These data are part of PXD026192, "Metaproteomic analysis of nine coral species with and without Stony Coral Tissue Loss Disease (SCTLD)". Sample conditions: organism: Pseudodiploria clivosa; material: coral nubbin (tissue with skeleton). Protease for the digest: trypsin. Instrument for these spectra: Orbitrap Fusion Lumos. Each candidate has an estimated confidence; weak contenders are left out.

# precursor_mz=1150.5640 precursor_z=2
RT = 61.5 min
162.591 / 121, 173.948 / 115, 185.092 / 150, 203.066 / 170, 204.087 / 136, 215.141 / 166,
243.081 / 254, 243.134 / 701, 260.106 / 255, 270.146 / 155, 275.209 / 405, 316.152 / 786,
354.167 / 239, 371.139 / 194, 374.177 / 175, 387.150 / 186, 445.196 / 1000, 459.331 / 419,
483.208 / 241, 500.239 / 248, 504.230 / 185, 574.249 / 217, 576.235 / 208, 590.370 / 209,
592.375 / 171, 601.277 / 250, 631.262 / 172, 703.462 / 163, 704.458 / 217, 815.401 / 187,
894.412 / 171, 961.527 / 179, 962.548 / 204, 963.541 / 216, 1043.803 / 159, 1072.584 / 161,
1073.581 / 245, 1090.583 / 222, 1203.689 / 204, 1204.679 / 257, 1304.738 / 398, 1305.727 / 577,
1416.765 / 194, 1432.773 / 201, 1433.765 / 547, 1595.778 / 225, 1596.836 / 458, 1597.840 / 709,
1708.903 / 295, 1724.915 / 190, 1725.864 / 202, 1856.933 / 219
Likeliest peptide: SDLEMQYETLQ(+0.98)EELMALKK (99%)
Mods: deamidation on Q11
Precursor error: +7.4 ppm
Bond coverage: 13 of 18
Stretches of unproven order: S1-D2, T9-L10, A16-L17
Labelled peaks: [(203.066, "b(2)"), (275.209, "y(2)"), (316.152, "b(3)"), (374.177, "internal-LEM"), (445.196, "b(4)"), (459.331, "y(4)"), (576.235, "b(5)"), (590.370, "y(5)"), (703.462, "y(6)"), (961.527, "y(8)"), (1072.584, "y(9)-H2O"), (1090.583, "y(9)"), (1304.738, "y(11)"), (1433.765, "y(12)"), (1596.836, "y(13)"), (1597.840, "y(13) M+1")]